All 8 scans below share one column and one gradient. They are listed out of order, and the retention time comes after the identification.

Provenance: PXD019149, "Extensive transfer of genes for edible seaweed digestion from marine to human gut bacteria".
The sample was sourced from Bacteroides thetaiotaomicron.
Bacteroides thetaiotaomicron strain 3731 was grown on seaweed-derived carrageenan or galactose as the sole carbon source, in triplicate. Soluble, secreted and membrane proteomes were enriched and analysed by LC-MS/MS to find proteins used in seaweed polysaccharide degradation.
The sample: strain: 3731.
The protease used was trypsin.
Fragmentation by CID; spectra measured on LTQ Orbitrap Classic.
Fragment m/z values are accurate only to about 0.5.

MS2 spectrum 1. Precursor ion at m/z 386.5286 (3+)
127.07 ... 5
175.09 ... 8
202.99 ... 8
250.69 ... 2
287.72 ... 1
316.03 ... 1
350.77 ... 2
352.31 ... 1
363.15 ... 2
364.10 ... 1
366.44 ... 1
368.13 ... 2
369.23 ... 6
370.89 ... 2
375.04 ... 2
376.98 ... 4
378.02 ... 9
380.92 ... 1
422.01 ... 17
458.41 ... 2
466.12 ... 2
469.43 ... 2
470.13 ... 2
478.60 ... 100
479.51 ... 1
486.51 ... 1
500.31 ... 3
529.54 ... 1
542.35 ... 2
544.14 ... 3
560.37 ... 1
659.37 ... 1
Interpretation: AMIGNNVSHSK
Assignment confidence: very high
Explained peaks: y8^2 = 422.01, y9^2 = 478.60, y10^2 = 544.14, b2 = 202.99, a2 = 175.09
Eluted at 13.6 min

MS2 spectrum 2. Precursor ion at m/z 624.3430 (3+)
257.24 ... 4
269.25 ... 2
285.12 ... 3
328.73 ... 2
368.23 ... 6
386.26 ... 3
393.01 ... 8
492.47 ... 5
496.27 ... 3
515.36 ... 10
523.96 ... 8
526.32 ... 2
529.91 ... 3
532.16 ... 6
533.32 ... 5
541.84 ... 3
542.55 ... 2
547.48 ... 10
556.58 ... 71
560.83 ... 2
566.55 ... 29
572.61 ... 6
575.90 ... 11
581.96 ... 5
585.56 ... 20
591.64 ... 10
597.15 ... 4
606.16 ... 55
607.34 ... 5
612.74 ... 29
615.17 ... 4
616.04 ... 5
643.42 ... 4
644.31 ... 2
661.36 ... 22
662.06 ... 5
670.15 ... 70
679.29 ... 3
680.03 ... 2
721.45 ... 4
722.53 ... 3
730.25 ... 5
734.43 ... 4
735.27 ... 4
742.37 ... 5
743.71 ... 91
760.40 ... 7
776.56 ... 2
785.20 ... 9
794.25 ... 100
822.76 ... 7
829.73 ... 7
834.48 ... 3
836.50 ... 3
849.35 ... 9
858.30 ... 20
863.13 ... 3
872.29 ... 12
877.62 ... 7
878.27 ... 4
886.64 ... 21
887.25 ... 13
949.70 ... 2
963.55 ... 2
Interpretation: VGGATFQVPTEIRPDRK
Assignment confidence: very high
Explained peaks: y4 = 515.36, y6^2 = 393.01, y9^2 = 556.58, y10^2 = 606.16, y11^2 = 670.15, y12^2 = 743.71, y13^2 = 794.25, y15^2 = 858.30, y16^2 = 886.64, b4 = 285.12, b5 = 386.26, b7 = 661.36, b8 = 760.40, b16^2 = 863.13, b16^3 = 575.90, b5-18 = 368.23, b7-18 = 643.42, y9-18^2 or y14-18^3 = 547.48, y16^3 or b12-18^2 = 591.64, b15^2 or y13-18^2 = 785.20
Eluted at 46.2 min

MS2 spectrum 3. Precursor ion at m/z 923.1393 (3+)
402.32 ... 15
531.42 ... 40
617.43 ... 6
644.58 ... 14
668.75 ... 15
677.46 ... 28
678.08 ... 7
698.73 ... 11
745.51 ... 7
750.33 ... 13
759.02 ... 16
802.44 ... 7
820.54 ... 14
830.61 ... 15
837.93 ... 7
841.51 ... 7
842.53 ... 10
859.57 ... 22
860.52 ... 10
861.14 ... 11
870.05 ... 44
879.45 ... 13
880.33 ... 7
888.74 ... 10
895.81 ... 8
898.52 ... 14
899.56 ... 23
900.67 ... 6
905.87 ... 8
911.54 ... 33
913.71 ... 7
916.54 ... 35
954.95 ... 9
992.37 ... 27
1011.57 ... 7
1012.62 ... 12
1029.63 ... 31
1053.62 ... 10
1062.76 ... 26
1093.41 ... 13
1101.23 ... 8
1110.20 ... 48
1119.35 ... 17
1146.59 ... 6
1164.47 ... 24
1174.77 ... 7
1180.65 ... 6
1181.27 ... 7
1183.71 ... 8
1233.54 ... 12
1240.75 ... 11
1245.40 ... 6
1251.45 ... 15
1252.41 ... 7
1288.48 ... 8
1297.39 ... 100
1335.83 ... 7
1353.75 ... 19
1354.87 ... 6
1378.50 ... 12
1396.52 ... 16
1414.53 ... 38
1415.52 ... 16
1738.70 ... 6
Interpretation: FLEGGM[Oxidation]VEITASYPAGVIGNTLENLR
Assignment confidence: very high
Explained peaks: y3 = 402.32, y4 = 531.42, y5 = 644.58, y6 = 745.51, y7 = 859.57, y8 = 916.54, y9 = 1029.63, y13 = 1353.75, y13^2 = 677.46, y14^2 = 759.02, y15^2 = 802.44, y16^2 = 837.93, y17^2 = 888.74, b7 = 750.33, b8 = 879.45, b9 = 992.37, b10 = 1093.41, b11 = 1164.47, b12 = 1251.45, b13 = 1414.53, b16^2 = 820.54, b17 = 1738.70, b17^2 = 870.05, b19^2 = 954.95, b21^2 = 1062.76, b22^2 = 1119.35, b23^2 = 1183.71, b24^2 = 1240.75, b25^2 = 1297.39, y7-18 = 841.51, y7-17 = 842.53, y8-18 = 898.52, y8-17 = 899.56, y9-18 = 1011.57, y13-18 = 1335.83, y23-18^2 = 1180.65, y24-18^2 = 1245.40, b11-18 = 1146.59, b12-18 = 1233.54, b17-18^2 = 861.14, b21-18^2 = 1053.62, b22-18^2 = 1110.20, b23-18^2 = 1174.77, b25-18^2 = 1288.48, y7 M+1 = 860.52, b8 M+1 = 880.33, y8-17 M+1 = 900.67, b12 M+1 = 1252.41, y13 M+1 = 1354.87, b13 M+1 = 1415.52
Eluted at 75.9 min

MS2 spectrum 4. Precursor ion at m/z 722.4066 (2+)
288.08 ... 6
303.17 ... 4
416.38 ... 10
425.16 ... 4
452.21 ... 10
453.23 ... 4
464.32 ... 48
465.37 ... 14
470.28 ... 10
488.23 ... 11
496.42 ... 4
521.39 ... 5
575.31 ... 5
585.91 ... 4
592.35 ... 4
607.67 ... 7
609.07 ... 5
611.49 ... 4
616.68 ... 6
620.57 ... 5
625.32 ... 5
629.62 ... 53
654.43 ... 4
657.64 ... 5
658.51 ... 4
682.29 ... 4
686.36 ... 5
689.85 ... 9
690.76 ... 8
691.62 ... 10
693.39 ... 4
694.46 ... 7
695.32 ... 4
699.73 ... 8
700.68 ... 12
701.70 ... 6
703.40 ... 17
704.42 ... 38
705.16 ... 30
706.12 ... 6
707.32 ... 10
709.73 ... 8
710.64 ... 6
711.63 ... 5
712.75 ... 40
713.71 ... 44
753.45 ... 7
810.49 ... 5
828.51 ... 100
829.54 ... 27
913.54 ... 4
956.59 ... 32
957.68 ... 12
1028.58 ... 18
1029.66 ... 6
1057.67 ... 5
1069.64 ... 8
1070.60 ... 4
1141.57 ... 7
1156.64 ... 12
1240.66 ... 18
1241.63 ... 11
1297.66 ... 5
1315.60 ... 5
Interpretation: GESTLKPSIDLVGK
Assignment confidence: very high
Explained peaks: y3 = 303.17, y4 = 416.38, y8 = 828.51, y9 = 956.59, y10 = 1069.64, y11^2 = 585.91, y12^2 = 629.62, b5 = 488.23, b9 = 913.54, b10 = 1028.58, b11 = 1141.57, b12 = 1240.66, b13 = 1297.66, y8-18 = 810.49, b5-18 = 470.28, prec-18^2 = 713.71, y8 M+1 = 829.54, y9 M+1 = 957.68, b10 M+1 = 1029.66, y10 M+1 = 1070.60, b12 M+1 = 1241.63
Eluted at 45.2 min

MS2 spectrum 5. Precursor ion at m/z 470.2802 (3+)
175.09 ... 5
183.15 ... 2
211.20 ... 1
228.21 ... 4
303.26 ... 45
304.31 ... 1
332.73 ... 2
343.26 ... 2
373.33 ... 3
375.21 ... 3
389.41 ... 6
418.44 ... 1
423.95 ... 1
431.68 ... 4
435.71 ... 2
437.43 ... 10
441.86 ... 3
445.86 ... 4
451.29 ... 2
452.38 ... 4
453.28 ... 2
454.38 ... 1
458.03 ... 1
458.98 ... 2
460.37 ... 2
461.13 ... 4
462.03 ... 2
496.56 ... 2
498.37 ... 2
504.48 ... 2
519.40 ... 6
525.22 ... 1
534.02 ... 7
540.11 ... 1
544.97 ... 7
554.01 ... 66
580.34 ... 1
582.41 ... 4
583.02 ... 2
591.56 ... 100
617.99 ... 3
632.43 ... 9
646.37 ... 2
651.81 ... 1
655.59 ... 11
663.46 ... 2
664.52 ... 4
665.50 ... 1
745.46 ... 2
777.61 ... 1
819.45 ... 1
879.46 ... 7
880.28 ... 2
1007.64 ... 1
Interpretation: VKDALHLLTDKR
Assignment confidence: very high
Explained peaks: y1 = 175.09, y2 = 303.26, y4 = 519.40, y5 = 632.43, y6 = 745.46, y6^2 = 373.33, y7^2 = 441.86, y9^2 = 534.02, y10^2 = 591.56, y11^2 = 655.59, b2 = 228.21, b6 = 664.52, b7^2 = 389.41, b8^2 = 445.86, b10^2 = 554.01, b11^2 = 617.99, y10-18^2 = 582.41, b10-18^2 = 544.97, y11^3 or b8-17^2 = 437.43, b6 M+1 = 665.50
Eluted at 47.3 min

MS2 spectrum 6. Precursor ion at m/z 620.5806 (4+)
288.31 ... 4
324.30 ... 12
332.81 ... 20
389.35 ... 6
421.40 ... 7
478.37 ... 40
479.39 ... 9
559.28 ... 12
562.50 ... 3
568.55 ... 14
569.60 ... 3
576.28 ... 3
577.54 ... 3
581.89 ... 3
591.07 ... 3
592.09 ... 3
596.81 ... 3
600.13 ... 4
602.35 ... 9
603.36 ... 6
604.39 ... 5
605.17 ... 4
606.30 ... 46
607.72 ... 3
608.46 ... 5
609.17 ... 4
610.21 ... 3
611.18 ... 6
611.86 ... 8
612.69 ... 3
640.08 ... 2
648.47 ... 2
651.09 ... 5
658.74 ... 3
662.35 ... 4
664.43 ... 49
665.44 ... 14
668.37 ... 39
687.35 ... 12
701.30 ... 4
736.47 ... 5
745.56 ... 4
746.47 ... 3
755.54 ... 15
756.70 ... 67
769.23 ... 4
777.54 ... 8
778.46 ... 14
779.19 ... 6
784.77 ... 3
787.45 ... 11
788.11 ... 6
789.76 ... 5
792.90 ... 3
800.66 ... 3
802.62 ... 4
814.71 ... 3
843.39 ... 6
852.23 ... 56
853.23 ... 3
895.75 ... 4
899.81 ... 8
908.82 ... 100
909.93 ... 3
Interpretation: LVDVAAAEKDKATQDFLWGFVR
Assignment confidence: very high
Explained peaks: y3 = 421.40, y4 = 478.37, y5 = 664.43, y5^2 = 332.81, y6 = 777.54, y20^3 = 756.70, b15^2 = 778.46, b16^2 = 852.23, b16^3 = 568.55, b17^2 = 908.82, b18^3 = 668.37, b19^3 = 687.35, b12^2 or b17^3 = 606.30, y4 M+1 = 479.39, y5 M+1 = 665.44
Eluted at 74.9 min

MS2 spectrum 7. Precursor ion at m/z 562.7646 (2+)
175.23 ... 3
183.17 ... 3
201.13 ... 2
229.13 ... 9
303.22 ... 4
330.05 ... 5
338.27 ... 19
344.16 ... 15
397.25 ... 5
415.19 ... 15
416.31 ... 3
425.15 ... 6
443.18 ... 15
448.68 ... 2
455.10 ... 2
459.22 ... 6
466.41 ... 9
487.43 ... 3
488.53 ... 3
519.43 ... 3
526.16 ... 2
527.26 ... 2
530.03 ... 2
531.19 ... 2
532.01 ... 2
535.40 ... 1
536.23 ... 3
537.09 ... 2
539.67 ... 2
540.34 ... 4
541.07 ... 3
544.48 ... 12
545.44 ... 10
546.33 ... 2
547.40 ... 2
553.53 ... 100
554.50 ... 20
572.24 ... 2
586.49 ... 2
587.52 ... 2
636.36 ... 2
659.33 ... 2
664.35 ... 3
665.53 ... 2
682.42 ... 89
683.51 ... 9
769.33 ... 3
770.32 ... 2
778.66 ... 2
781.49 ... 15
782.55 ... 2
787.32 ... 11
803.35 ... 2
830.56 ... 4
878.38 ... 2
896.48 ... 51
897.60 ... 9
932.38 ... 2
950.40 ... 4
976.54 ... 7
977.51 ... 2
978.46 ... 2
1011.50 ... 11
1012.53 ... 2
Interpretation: IDDVESQYR
Assignment confidence: very high
Explained peaks: y1 = 175.23, y2 = 338.27, y3 = 466.41, y5 = 682.42, y6 = 781.49, y7 = 896.48, y8 = 1011.50, b2 = 229.13, b3 = 344.16, b4 = 443.18, b6 = 659.33, b7 = 787.32, b8 = 950.40, y4-17 = 536.23, y5-18 = 664.35, b4-18 = 425.15, b7-18 = 769.33, a2 = 201.13, a4 = 415.19, y5-18 M+1 = 665.53, y5 M+1 = 683.51, y6 M+1 = 782.55, y7 M+1 = 897.60, y8 M+1 = 1012.53
Eluted at 29.7 min

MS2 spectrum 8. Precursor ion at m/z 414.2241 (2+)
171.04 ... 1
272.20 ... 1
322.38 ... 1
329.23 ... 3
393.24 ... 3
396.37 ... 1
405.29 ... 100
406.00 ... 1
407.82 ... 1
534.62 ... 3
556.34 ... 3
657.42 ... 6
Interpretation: GLTYAFR
Assignment confidence: very high
Explained peaks: y3 = 393.24, y4 = 556.34, y5 = 657.42, y5^2 = 329.23, b3 = 272.20, prec-18^2 = 405.29
Eluted at 42.4 min